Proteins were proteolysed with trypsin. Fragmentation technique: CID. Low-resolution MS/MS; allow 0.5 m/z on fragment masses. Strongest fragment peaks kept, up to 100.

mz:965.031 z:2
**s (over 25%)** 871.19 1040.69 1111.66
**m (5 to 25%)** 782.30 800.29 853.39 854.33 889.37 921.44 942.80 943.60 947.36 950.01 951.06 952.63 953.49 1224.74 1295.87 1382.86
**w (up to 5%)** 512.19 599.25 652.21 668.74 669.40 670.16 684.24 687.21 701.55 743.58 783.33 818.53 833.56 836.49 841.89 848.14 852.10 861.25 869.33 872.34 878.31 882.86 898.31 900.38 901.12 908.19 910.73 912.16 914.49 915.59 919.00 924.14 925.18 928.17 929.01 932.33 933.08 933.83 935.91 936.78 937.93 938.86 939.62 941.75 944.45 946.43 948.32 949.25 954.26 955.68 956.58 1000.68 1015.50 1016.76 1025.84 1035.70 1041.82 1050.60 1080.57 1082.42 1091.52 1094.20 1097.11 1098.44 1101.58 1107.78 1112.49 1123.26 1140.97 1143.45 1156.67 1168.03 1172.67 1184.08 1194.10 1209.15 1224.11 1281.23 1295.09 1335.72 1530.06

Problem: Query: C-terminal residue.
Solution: Arginine, written R.

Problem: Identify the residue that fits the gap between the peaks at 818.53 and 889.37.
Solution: The peaks are 70.84 apart, matching alanine (A) with residue mass 71.04.

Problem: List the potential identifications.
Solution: STPNFSALAPSLQELVVR 99%

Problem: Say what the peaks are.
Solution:
800.29	b(8)-H2O
818.53	b(8)
871.19	y(16) 2+
889.37	b(9)
943.60	y(8)
944.45	y(8) isotope
1040.69	y(9)
1041.82	y(9) isotope
1111.66	y(10)
1112.49	y(10) isotope
1224.74	y(11)
1295.87	y(12)
1382.86	y(13)

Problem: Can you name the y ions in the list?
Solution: y8, y9, y10, y11, y12, y13 and y16.

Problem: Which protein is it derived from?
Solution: Calcium-transporting ATPase (CGI_10023684, K1QZU8), residues 477 to 494; the same sequence is also encoded elsewhere (other genes: 1).

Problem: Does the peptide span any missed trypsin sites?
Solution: Zero.